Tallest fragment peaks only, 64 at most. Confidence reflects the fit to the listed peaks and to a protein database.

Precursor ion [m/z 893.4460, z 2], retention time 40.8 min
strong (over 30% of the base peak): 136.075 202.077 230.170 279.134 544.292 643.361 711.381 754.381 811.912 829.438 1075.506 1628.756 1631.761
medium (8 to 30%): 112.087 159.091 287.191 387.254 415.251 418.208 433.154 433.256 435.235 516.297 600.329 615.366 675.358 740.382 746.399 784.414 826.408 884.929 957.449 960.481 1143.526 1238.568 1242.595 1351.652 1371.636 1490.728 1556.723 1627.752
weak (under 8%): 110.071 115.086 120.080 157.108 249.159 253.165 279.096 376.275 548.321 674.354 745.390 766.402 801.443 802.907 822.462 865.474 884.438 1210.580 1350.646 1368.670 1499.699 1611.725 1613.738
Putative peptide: [+229.1629]-GQEVWMDYIRPY
Probability: 0.99
Precursor error: +0.9 ppm | Matched intensity: 72% | Cleavages seen: 11 of 11 | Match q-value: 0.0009 | Precursor neutral mass: 1784.877 Da | Order taken from the database: none
Fragment annotation: y(5) = 711.381 | b(7) = 1075.506 | b(4) = 643.361 | b(3) = 544.292 | b(10)^2 = 754.381 | cleaved tag = 230.170 | y(2) = 279.134 | b(5) = 829.438 | immonium Y = 136.075 | b(8) = 1238.568 | y(8) = 1143.526 | b(2) = 415.251 | y(9) = 1242.595 | b(1) = 287.191 | a(3) = 516.297 | y(3)-NH3 = 418.208 | YIR internal = 433.256 | immonium W = 159.091 | a(4) = 615.366 | b(6) = 960.481 | b(9) = 1351.652 | y(7) = 957.449 | y(10) = 1371.636 | y(6) = 826.408 | immonium R-NH3 = 112.087 | WMD internal = 433.154 | b(10)-NH3 = 1490.728 | a(2) = 387.254 | parent-NH3^2 = 884.929 | y(3) = 435.235 | y(4) = 548.321 | a(8) = 1210.580 | a(5) = 801.443 | y(11) = 1499.699 | parent-H2O^2 = 884.438 | b(11)^2 = 802.907 | DY internal = 279.096

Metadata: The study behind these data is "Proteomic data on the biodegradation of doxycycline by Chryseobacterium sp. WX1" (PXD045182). The material is from Chryseobacterium sp. P567. The sample: strain: WX1; material: cells; time: 24 h; medium: doxycycline degradation medium. The peptides result from digestion with trypsin. The instrument was Orbitrap Exploris 480, and the fragmentation method was HCD.